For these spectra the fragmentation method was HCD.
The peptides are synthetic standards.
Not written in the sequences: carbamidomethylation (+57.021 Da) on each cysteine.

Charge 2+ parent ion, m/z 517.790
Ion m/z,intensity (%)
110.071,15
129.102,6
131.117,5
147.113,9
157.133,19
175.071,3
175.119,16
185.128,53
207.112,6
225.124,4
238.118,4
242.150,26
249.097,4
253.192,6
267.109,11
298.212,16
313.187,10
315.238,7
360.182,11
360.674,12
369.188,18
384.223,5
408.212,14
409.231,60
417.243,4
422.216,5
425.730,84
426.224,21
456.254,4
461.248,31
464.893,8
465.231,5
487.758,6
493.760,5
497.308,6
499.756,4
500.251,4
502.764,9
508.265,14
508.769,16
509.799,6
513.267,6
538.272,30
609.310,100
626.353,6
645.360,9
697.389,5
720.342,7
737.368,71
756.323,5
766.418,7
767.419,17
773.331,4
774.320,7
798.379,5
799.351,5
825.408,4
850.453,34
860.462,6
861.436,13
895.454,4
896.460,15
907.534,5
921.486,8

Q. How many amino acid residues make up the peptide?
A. Residues: 9.

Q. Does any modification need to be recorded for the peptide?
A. No modification to report.

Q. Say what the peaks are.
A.
175.12  y1
409.23  y3
538.27  y4
609.31  y5
737.37  y6
369.19  y6(2+)
850.45  y7
425.73  y7(2+)
921.49  y8
461.25  y8(2+)
185.13  b2
298.21  b3
497.31  b5
626.35  b6
860.46  b8
720.34  y6-NH3
360.18  y6-H2O(2+)
360.67  y6-NH3(2+)
422.22  b8-NH3(2+)
157.13  a2
242.15  int(LQ)
313.19  int(ALQ)
384.22  int(ALQA)
110.07  H immonium

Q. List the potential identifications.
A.
1) LALQAEPHR - 99%

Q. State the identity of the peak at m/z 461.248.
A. That's y8(2+) at m/z 461.248, in other words the last 8 residues (ALQAEPHR), charge 2+.

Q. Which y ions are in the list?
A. y1, y3, y4, y5, y6, y7 and y8.